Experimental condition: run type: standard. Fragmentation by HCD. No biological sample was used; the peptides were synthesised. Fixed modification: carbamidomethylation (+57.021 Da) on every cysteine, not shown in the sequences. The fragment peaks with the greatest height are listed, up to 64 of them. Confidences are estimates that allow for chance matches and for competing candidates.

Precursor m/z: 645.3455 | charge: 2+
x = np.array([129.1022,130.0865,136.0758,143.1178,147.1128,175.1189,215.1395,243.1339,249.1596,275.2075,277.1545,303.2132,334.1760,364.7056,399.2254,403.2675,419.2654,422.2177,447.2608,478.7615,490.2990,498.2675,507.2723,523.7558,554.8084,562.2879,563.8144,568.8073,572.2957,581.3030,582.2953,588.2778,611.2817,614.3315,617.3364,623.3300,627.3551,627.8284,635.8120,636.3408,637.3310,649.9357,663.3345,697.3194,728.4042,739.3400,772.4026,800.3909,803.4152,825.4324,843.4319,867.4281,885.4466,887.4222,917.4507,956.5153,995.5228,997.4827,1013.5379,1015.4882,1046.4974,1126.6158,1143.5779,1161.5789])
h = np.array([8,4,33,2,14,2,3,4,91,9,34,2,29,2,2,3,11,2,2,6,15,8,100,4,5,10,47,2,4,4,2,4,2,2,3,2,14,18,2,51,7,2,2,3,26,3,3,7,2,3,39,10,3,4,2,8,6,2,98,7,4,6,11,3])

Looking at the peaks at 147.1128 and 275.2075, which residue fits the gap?
The residue matching the gap of 128.0947 is lysine (K), residue mass 128.0950.

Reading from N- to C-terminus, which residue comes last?
The residue is lysine (K).

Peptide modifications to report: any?
The answer is no.

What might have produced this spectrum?
1) YLGLDTHSQKK 0.99

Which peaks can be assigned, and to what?
y_1: 147.1128
y_2: 275.2075
y_3: 403.2675
y_4: 490.2990
y_5: 627.3551
y_6: 728.4042
y_6++: 364.7056
y_7: 843.4319
y_7++: 422.2177
y_8: 956.5153
y_8++: 478.7615
y_9: 1013.5379
y_9++: 507.2723
y_10: 1126.6158
y_10++: 563.8144
b_2: 277.1545
b_3: 334.1760
b_4: 447.2608
b_5: 562.2879
b_6: 663.3345
b_7: 800.3909
b_8: 887.4222
b_9: 1015.4882
b_10: 1143.5779
b_10++: 572.2957
y_1-H2O: 129.1022
y_1-NH3: 130.0865
y_9-H2O: 995.5228
y_9-H2O++: 498.2675
y_10-H2O++: 554.8084
b_9-H2O: 997.4827
a_2: 249.1596
a_4: 419.2654
a_7: 772.4026
prec-H2O++: 636.3408
internal-LGLD: 399.2254
immonium Y: 136.0758

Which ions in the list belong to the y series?
y1, y2, y3, y4, y5, y6, y7, y8, y9 and y10.

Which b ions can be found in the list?
b2, b3, b4, b5, b6, b7, b8, b9 and b10.

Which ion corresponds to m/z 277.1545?
The ion at m/z 277.1545 is b_2, corresponding to the first 2 residues (YL), charge 1+.